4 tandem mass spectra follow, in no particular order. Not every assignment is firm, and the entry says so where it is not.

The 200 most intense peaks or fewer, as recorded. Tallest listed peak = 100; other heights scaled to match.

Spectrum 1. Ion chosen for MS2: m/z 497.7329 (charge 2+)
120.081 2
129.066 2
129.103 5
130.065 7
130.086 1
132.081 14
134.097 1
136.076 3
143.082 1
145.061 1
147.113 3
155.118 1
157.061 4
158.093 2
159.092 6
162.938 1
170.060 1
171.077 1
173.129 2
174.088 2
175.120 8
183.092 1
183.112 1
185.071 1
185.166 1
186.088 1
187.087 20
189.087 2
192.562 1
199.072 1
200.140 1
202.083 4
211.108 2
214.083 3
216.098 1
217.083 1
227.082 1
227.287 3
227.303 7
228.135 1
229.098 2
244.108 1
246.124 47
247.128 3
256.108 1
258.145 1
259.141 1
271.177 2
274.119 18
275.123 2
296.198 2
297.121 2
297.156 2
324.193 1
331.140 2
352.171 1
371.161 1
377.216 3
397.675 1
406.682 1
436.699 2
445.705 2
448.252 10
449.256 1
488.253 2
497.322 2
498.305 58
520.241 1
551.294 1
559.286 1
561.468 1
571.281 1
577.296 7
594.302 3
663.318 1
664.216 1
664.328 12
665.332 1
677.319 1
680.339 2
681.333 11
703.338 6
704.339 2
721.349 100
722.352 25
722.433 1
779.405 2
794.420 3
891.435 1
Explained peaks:
175.12 y1 +R
377.22 y3 +TT
448.25 y4 +A
577.30 y5 +E
664.33 y6 +S
721.35 y7 +G
274.12 b2 +SW
331.14 b3 +G
158.09 y1-NH3
259.14 y2-NH3
559.29 y5-H2O
703.34 y7-H2O
352.17 y7-H2O²⁺
445.71 y8-NH3²⁺
256.11 b2-H2O
246.12 a2
145.06 internal GS
189.09 internal SE-CO
199.07 internal SE-H2O
217.08 internal SE
244.11 internal WG
159.09 Imm-W
247.13 a2 isotope
275.12 b2 isotope
449.26 y4 isotope
665.33 y6 isotope
704.34 y7-H2O isotope
722.35 y7 isotope
Putative peptide: SWGSEATTR
Conf.: confident, 99%
Other possibilities: none

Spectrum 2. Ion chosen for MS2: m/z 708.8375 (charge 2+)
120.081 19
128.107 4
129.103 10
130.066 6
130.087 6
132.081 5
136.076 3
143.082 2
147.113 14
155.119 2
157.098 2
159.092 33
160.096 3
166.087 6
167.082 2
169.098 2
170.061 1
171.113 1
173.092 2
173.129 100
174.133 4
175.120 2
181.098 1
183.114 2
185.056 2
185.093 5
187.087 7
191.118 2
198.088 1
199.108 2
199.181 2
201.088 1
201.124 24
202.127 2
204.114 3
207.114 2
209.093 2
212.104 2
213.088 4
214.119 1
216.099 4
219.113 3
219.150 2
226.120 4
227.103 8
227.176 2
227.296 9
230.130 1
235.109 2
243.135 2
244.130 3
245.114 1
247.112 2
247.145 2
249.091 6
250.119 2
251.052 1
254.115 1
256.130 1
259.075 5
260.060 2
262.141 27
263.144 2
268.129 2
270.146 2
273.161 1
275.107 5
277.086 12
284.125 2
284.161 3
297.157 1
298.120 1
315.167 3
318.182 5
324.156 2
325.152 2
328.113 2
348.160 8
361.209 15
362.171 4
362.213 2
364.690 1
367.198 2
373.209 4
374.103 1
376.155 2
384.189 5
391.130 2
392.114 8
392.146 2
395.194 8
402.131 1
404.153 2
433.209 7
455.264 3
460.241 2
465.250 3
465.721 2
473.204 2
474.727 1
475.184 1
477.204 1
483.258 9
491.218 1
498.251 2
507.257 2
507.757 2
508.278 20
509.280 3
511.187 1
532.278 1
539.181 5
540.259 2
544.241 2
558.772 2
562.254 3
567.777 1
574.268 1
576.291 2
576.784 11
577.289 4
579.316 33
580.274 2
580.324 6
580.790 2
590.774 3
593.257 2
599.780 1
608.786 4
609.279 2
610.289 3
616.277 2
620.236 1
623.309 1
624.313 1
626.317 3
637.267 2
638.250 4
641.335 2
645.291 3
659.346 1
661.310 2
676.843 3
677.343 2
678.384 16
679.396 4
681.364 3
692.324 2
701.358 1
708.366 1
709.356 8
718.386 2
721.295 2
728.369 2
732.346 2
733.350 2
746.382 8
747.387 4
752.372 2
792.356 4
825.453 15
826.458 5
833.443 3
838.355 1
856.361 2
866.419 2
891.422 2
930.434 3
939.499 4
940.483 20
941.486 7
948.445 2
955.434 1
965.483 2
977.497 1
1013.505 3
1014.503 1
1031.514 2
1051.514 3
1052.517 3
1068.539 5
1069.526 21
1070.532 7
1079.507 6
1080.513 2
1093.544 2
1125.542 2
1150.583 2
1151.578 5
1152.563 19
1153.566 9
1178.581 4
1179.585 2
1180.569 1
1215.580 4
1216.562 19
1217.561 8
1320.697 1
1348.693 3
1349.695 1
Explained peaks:
147.11 y1 +K
262.14 y2 +D
361.21 y3 +V
508.28 y4 +F
579.32 y5 +A
678.38 y6 +V
825.45 y7 +F
940.48 y8 +N[+0.9840]
1069.53 y9 +E
1216.56 y10 +M[+15.9949]
608.79 y10²⁺
201.12 b2 +TV
348.16 b3 +M[+15.9949]
477.20 b4 +E
129.10 y1-H2O
130.09 y1-NH3
244.13 y2-H2O
245.11 y2-NH3
1051.51 y9-H2O
1152.56 y10-CH4SO
576.78 y10-CH4SO²⁺
599.78 y10-H2O²⁺
183.11 b2-H2O
284.16 b3-CH4SO
721.30 b6-H2O
173.13 a2
676.84 p-CH4SO²⁺
171.11 internal VA
191.12 internal AF-CO
219.11 internal AF
219.15 internal FV-CO
247.11 internal VM[+15.9949]
247.15 internal FV
249.09 internal M[+15.9949]E-CO
259.08 internal M[+15.9949]E-H2O
277.09 internal M[+15.9949]E
318.18 internal FVA
362.17 internal N[+0.9840]FV
374.10 internal M[+15.9949]EN[+0.9840]-H2O
376.16 internal VM[+15.9949]E
392.11 internal M[+15.9949]EN[+0.9840]
392.15 internal EN[+0.9840]F
433.21 internal N[+0.9840]FVA
465.25 internal FVAF
491.22 internal EN[+0.9840]FV
539.18 internal M[+15.9949]EN[+0.9840]F
120.08 Imm-F
174.13 a2 isotope
202.13 b2 isotope
263.14 y2 isotope
362.21 y3 isotope
509.28 y4 isotope
577.29 y10-CH4SO²⁺ isotope
580.32 y5 isotope
677.34 p-CH4SO²⁺ isotope
826.46 y7 isotope
941.49 y8 isotope
1052.52 y9-H2O isotope
1070.53 y9 isotope
1153.57 y10-CH4SO isotope
1217.56 y10 isotope
Putative peptide: TVM[+15.9949]EN[+0.9840]FVAFVDK
Conf.: confident, 99%
Other possibilities: none

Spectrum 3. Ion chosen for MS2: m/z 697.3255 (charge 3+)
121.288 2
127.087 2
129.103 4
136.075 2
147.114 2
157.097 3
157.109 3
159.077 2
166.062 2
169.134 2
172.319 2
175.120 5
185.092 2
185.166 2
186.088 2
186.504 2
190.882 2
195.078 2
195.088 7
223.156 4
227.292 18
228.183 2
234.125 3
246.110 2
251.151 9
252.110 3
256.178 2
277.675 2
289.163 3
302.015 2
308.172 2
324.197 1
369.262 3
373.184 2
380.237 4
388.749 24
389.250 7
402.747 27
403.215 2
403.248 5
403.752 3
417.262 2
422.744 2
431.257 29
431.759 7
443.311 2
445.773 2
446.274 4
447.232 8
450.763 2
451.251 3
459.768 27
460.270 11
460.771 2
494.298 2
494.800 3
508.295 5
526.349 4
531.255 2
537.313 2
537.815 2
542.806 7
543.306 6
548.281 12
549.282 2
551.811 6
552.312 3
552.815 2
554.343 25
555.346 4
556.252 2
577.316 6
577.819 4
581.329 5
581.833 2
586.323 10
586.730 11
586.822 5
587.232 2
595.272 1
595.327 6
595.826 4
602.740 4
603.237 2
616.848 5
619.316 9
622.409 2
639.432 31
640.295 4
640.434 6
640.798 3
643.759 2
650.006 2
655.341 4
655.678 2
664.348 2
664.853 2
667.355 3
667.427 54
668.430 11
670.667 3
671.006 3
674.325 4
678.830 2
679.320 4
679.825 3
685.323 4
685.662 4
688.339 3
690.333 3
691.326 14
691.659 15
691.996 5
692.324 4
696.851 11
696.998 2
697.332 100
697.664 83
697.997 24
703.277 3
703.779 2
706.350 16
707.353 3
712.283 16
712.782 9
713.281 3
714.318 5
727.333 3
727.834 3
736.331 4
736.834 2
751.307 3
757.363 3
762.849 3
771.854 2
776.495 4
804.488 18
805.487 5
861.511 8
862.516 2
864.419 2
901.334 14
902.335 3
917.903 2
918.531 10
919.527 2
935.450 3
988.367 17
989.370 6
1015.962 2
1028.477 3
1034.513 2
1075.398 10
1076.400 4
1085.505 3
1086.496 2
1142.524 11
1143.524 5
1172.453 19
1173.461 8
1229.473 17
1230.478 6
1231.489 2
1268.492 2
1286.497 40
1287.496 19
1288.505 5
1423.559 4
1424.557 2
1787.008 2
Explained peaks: nothing assigned
Putative peptide: not identified

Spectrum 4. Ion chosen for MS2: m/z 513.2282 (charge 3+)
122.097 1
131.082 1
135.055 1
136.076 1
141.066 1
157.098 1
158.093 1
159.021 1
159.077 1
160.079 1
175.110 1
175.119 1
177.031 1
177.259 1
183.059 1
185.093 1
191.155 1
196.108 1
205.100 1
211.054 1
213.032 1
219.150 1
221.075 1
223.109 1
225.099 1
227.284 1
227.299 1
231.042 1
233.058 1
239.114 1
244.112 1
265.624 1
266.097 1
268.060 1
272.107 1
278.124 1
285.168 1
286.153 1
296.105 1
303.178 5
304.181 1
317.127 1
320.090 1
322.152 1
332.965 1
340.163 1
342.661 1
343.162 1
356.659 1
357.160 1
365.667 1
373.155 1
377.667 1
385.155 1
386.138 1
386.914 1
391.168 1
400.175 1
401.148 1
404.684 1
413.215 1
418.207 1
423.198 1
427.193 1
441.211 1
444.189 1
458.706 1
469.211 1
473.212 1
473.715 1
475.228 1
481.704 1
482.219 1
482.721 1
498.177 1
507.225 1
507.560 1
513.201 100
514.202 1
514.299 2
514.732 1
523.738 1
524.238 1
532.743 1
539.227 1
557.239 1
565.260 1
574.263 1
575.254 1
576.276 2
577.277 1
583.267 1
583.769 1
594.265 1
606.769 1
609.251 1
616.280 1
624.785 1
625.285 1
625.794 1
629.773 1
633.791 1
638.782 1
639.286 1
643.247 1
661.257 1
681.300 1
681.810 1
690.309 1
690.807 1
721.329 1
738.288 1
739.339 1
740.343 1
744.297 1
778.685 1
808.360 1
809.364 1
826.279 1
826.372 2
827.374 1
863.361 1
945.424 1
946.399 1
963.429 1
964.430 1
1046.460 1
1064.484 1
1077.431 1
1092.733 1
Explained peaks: nothing assigned
Putative peptide: no peptide assigned

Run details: Organism of origin: Arabidopsis thaliana. Sample conditions: strain: Col-0; material: seedlings, 7-day-old; extract: streptavidin pull-down of biotinylated proteins, on-bead trypsin digest. Peptides were generated by digestion with trypsin. Setup: Orbitrap Exploris 480, HCD.